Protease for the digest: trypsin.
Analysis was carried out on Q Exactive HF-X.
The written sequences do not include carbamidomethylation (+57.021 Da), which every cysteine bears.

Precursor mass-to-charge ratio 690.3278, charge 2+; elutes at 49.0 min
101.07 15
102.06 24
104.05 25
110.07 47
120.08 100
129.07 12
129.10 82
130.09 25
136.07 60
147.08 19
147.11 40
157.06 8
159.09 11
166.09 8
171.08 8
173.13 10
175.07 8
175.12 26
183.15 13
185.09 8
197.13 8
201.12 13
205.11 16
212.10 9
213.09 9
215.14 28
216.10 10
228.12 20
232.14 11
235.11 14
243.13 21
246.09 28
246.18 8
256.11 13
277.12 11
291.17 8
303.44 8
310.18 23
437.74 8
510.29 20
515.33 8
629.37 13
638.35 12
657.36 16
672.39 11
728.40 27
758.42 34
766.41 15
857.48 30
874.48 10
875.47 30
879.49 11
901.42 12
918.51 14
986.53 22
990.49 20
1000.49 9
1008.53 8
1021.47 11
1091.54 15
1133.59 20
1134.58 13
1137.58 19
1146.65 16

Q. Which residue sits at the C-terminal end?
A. K, that is, lysine.

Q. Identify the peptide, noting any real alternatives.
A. SSNTDFAFSLYK (very high)

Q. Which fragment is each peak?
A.
| m/z | ion |
|---|---|
| 120.08 | imm F |
| 129.10 | y1-H2O |
| 130.09 | y1-NH3 |
| 136.07 | imm Y |
| 147.08 | a2 |
| 147.11 | y1 |
| 157.06 | b2-H2O |
| 175.07 | b2 |
| 310.18 | y2 |
| 510.29 | y4 |
| 657.36 | y5 |
| 728.40 | y6 |
| 875.47 | y7 |
| 990.49 | y8 |
| 1091.54 | y9 |